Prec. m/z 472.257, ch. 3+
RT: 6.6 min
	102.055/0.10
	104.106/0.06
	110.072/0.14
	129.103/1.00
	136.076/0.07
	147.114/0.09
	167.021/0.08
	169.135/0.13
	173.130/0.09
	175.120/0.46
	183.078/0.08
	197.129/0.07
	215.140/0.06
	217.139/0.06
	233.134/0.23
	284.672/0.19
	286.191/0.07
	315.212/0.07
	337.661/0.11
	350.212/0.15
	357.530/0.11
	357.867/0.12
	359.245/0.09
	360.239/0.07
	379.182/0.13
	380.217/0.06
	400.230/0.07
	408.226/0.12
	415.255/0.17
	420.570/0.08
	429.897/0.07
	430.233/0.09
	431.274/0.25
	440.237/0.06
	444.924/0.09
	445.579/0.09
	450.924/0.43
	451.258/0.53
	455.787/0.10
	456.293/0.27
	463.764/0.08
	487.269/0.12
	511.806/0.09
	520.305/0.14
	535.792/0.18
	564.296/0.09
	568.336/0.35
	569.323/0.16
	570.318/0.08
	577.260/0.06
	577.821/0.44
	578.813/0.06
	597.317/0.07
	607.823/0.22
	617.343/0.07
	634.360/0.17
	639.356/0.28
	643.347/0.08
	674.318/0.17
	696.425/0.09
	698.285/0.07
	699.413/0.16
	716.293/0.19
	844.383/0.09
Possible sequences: {"M[+15.9949]LDETLKHAGRK": "very high"}
Molecular formula: C59H103N19O19S
Calculated mass: 1413.7398 Da
Matched intensity: 45%
Backbone bonds with an ion: 9 of 11
Protein's organism: Acididesulfobacillus acetoxydans
Fragment ions:
	102.055/0.10 imm(E)
	104.106/0.06 ?
	110.072/0.14 imm(H)
	129.103/1.00 y1-H2O
	136.076/0.07 ?
	147.114/0.09 y1
	167.021/0.08 ?
	169.135/0.13 ?
	173.130/0.09 ?
	175.120/0.46 ?
	183.078/0.08 ?
	197.129/0.07 b2-CH4SO
	215.140/0.06 ?
	217.139/0.06 ?
	233.134/0.23 a2
	284.672/0.19 y5++
	286.191/0.07 y2-NH3
	315.212/0.07 ?
	337.661/0.11 ?
	350.212/0.15 ?
	357.530/0.11 ?
	357.867/0.12 ?
	359.245/0.09 ?
	360.239/0.07 y3
	379.182/0.13 ?
	380.217/0.06 ?
	400.230/0.07 ?
	408.226/0.12 ?
	415.255/0.17 ?
	420.570/0.08 ?
	429.897/0.07 ?
	430.233/0.09 ?
	431.274/0.25 y4
	440.237/0.06 ?
	444.924/0.09 ?
	445.579/0.09 ?
	450.924/0.43 precursor-CH4SO+++
	451.258/0.53 precursor-CH4SO+++ iso1
	455.787/0.10 y8++
	456.293/0.27 ?
	463.764/0.08 ?
	487.269/0.12 ?
	511.806/0.09 ?
	520.305/0.14 y9++
	535.792/0.18 ?
	564.296/0.09 ?
	568.336/0.35 y5
	569.323/0.16 ?
	570.318/0.08 ?
	577.260/0.06 ?
	577.821/0.44 y10++
	578.813/0.06 ?
	597.317/0.07 ?
	607.823/0.22 ?
	617.343/0.07 ?
	634.360/0.17 y11++
	639.356/0.28 ?
	643.347/0.08 ?
	674.318/0.17 ?
	696.425/0.09 y6
	698.285/0.07 ?
	699.413/0.16 ?
	716.293/0.19 ?
	844.383/0.09 ?

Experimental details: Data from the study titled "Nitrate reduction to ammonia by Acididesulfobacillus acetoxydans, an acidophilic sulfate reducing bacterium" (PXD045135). The sample derives from Acididesulfobacillus acetoxydans. Sample conditions: strain: DSM 29876; material: cells; medium: anoxic basal medium with glycerol and yeast extract; time: mid-exponential phase; treatment: nitrate as electron acceptor (20 mM nitrate). Protein digestion was performed with trypsin. MS2 spectra: HCD, acquired on Orbitrap Exploris 480.